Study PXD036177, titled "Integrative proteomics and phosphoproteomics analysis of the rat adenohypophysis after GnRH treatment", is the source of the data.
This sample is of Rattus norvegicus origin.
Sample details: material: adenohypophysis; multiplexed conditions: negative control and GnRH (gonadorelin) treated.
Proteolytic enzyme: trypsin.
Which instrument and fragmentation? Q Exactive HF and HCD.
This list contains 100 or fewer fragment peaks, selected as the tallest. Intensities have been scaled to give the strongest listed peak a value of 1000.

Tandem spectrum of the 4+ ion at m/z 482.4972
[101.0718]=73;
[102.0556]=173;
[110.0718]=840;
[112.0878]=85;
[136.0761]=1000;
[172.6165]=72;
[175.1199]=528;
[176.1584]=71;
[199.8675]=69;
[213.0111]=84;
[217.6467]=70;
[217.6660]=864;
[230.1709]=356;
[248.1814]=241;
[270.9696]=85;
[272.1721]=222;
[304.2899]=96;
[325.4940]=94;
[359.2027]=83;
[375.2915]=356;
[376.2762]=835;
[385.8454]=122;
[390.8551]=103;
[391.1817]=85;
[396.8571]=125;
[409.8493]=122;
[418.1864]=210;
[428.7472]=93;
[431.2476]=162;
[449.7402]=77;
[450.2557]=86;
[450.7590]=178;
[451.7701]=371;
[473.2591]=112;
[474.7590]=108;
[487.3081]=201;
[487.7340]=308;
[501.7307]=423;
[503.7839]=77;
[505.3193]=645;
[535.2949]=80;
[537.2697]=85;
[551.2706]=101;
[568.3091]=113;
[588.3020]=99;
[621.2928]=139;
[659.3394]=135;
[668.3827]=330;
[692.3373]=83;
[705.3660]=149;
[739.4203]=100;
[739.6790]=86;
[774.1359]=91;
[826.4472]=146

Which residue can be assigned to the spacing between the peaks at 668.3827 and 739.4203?
It works out to 71.0376, which fits alanine (A) (residue mass 71.0371).

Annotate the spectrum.
* 102.0556 = immonium E
* 110.0718 = immonium H
* 136.0761 = immonium Y
* 230.1709 = tag ion
* 376.2762 = y1
* 396.8571 = b8^3
* 431.2476 = b2
* 487.3081 = y2-18
* 501.7307 = b6^2
* 505.3193 = y2
* 551.2706 = b7^2
* 568.3091 = b3
* 621.2928 = b9-18^2
* 668.3827 = y3
* 705.3660 = b4
* 739.4203 = y4
* 826.4472 = y5

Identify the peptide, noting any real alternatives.
(+229.16)-SNHHC(+57.02)HVSAYEK(+229.16)
P(correct): 0.99

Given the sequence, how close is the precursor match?
Calculated m/z: 482.4966; error: +1.3 ppm.

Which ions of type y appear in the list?
y1, y2, y3, y4 and y5.

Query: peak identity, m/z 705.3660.
m/z 705.3660 represents b4, namely the first 4 residues (SNHH), charge 1+.